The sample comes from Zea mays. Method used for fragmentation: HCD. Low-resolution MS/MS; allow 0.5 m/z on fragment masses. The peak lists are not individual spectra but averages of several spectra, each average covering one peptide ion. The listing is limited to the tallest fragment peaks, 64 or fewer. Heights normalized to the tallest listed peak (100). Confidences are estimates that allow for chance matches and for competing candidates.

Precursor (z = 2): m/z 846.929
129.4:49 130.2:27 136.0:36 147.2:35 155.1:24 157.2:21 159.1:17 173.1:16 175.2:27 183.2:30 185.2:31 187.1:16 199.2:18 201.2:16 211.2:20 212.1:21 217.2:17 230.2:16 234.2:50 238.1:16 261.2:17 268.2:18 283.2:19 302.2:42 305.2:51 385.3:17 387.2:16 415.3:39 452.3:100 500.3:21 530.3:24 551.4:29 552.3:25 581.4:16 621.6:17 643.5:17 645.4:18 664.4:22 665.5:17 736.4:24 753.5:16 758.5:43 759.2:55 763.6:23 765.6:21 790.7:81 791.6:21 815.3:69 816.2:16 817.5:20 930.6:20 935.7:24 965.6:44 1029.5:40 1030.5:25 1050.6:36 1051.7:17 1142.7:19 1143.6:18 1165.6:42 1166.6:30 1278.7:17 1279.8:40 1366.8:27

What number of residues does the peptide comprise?
Number of residues: 16.

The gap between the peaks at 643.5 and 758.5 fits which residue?
The peaks are 115.0 apart, matching aspartate (D) with residue mass 115.0.

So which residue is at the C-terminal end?
The residue is lysine (K).

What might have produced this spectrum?
LPGM[Oxidation]IDDGDVLVFASK (almost certain)

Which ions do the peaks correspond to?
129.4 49 ?
130.2 27 ?
136.0 36 ?
147.2 35 y1
155.1 24 ?
157.2 21 ?
159.1 17 ?
173.1 16 ?
175.2 27 ?
183.2 30 a2
185.2 31 ?
187.1 16 ?
199.2 18 ?
201.2 16 ?
211.2 20 b2
212.1 21 ?
217.2 17 y2-NH3
230.2 16 ?
234.2 50 y2
238.1 16 ?
261.2 17 ?
268.2 18 b3
283.2 19 ?
302.2 42 ?
305.2 51 y3
385.3 17 ?
387.2 16 a4
415.3 39 b4
452.3 100 y4
500.3 21 a5
530.3 24 ?
551.4 29 y5
552.3 25 ?
581.4 16 ?
621.6 17 ?
643.5 17 b6
645.4 18 ?
664.4 22 y6
665.5 17 ?
736.4 24 ?
753.5 16 ?
758.5 43 b7
759.2 55 ?
763.6 23 y7
765.6 21 ?
790.7 81 y15 2+
791.6 21 ?
815.3 69 ?
816.2 16 ?
817.5 20 ?
930.6 20 b9
935.7 24 y9
965.6 44 ?
1029.5 40 b10
1030.5 25 b10 isotope
1050.6 36 y10
1051.7 17 y10 isotope
1142.7 19 b11
1143.6 18 b11 isotope
1165.6 42 y11
1166.6 30 y11 isotope
1278.7 17 y12
1279.8 40 ?
1366.8 27 ?

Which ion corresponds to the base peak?
It is y4 at m/z 452.3: the last 4 residues (FASK), charge 1+.

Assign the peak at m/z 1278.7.
Identity of m/z 1278.7: y12 - the last 12 residues (IDDGDVLVFASK), charge 1+.

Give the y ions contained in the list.
y1, y2, y3, y4, y5, y6, y7, y9, y10, y11, y12 and y15.